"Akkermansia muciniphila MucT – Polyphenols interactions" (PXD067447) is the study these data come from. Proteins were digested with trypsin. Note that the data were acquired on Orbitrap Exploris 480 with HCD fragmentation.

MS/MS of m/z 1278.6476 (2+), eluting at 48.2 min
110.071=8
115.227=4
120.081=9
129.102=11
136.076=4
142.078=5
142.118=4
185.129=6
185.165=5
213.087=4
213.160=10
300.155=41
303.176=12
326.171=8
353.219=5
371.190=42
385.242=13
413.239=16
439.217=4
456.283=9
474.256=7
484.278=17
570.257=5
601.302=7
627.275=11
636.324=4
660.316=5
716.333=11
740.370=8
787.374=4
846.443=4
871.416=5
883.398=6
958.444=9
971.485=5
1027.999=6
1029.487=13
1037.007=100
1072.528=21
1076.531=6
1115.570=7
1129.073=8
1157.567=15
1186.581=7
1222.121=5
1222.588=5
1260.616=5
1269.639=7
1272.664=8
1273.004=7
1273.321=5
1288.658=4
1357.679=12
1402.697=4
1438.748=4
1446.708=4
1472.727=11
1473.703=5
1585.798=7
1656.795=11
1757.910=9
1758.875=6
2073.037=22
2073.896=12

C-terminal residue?
K = lysine.

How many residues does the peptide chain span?
24 residues long.

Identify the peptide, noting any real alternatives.
IADLAPSMTALDSIKASMLGMYEK [0.99]

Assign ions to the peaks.
ion	m/z
y1-H2O	129.102
imm(Y)	136.076
b2	185.129
b3	300.155
internal-ADLA	371.190
b4	413.239
y3	439.217
a5	456.283
b5	484.278
y4	570.257
internal-PSMTAL	601.302
y5	627.275
y6	740.370
y7	871.416
y8	958.444
b10	971.485
y19-H2O(2+)	1027.999
y9	1029.487
y19(2+)	1037.007
y20(2+)	1072.528
y21(2+)	1129.073
y10	1157.567
y22(2+)	1186.581
y23(2+)	1222.121
precursor-H2O(2+)	1269.639
y12	1357.679
y13	1472.727
y14	1585.798
y16	1757.910
y19	2073.037

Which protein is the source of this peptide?
Uncharacterized protein (Amuc_0513, B2UNY1), residues 401 to 424.